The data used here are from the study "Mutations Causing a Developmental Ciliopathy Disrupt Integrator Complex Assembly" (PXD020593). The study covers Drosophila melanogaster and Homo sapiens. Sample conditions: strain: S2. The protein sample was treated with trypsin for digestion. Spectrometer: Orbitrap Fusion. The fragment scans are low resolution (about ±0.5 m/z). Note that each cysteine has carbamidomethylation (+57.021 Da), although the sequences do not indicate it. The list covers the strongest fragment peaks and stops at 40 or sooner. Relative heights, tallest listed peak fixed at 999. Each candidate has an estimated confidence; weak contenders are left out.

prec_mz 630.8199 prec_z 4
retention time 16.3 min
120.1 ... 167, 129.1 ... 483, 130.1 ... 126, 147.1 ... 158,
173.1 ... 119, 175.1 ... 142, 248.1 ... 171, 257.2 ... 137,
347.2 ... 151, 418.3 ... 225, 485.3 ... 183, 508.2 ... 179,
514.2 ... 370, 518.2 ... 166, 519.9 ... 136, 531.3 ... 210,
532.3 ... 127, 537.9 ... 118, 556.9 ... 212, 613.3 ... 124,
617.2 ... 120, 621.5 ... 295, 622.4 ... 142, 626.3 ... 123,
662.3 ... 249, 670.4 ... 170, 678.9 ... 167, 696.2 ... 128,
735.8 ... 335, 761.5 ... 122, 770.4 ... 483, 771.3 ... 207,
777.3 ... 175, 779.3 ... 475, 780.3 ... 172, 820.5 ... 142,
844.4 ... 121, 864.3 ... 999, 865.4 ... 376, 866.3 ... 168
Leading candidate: KKPNLDKESNDSNSVSDMLAVTK
ID confidence: 99%
Modifications: none
Molecular formula: C104H178N30O40S
Theoretical neutral mass: 2519.2537 Da
Matched intensity: 54%
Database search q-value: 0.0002
Protein: Bifunctional lysine-specific demethylase and histidyl-hydroxylase NO66 (NO66, Q7K4H4)
Residues: 31-53
Precursor neutral mass: 2519.250 Da
Assignments: y8 (864.3), b2 2+ or y1-H2O (129.1), b14-H2O 2+ (770.4), b14 2+ (779.3), y8 isotope (865.4), b13 2+ (735.8), y6 (662.3), y4 (418.3), y5 (531.3), y7 (777.3), y2 (248.1), b12 2+ (678.9), y1 (147.1), y3 (347.2), b2 (257.2)